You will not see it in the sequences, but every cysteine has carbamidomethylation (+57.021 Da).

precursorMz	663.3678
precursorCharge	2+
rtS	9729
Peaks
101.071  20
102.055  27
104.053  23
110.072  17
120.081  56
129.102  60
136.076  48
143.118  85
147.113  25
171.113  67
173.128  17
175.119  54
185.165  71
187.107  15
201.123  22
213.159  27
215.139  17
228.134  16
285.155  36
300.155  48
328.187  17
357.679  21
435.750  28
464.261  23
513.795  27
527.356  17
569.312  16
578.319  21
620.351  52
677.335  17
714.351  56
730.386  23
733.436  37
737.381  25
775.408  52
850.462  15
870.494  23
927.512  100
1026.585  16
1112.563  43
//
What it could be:
1. GIEVGHIFQLGR, 0.99
PTMs: none
Precursor error: -3.1 ppm
Share of listed intensity explained: 52%
Bond coverage: 7 of 11
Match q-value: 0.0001
Stretches of unproven order: G1-I2, F8-G11
Assigned peaks: imm(Q) at 101.071; imm(E) at 102.055; imm(H) at 110.072; imm(F) at 120.081; a2 at 143.118; b2 at 171.113; y1 at 175.119; b3 at 300.155; y7++ at 435.750; y8++ at 464.261; y9++ at 513.795; y10-H2O++ at 569.312; y10++ at 578.319; y5 at 620.351; y6 at 733.436; y7 at 870.494; y8 at 927.512; y9 at 1026.585

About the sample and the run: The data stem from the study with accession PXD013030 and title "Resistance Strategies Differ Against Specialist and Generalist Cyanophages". Sample details: organism: Synechococcus; treatment: cyanophage infection. Enzymatic digestion was performed using trypsin. Run on Q Exactive, fragmented with HCD.